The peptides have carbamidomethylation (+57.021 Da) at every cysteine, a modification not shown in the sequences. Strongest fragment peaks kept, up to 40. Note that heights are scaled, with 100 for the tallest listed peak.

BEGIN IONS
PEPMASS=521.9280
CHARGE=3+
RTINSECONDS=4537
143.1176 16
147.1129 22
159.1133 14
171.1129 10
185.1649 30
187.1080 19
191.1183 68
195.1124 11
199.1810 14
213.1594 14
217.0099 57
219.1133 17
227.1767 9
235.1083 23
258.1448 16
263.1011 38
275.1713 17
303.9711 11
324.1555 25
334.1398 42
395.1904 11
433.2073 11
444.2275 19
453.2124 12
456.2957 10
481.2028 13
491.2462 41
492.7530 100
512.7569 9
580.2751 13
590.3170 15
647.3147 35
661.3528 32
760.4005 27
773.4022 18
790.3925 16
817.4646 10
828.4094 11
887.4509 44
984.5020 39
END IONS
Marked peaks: 147.1129 y1; 275.1713 y2; 491.2462 y4; 590.3170 y5; 661.3528 y6; 790.3925 y7; 887.4509 y8; 444.2275 y8++; 984.5020 y9; 492.7530 y9++; 219.1133 b2; 334.1398 b3; 481.2028 b4; 580.2751 b5; 258.1448 y2-NH3; 191.1183 a2; 453.2124 a4; 143.1176 AV-CO internal; 159.1133 VS-CO internal; 171.1129 AV internal; 187.1080 VS internal; 195.1124 PP internal; 235.1083 FD-CO internal; 263.1011 FD internal; 324.1555 PPE internal; 395.1904 PPEA internal
Best candidate: AFDFVPPEAVSEQK [confident]
Molecular formula: C72H106N16O23
Intensity explained: 72%
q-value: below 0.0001
Measured neutral mass: 1562.762 Da

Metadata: The origin of the sample is Bos taurus. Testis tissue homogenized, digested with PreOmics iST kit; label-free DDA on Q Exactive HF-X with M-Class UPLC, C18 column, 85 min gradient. Sample conditions: material: testes parenchyma. enzyme=trypsin. Fragmentation = HCD.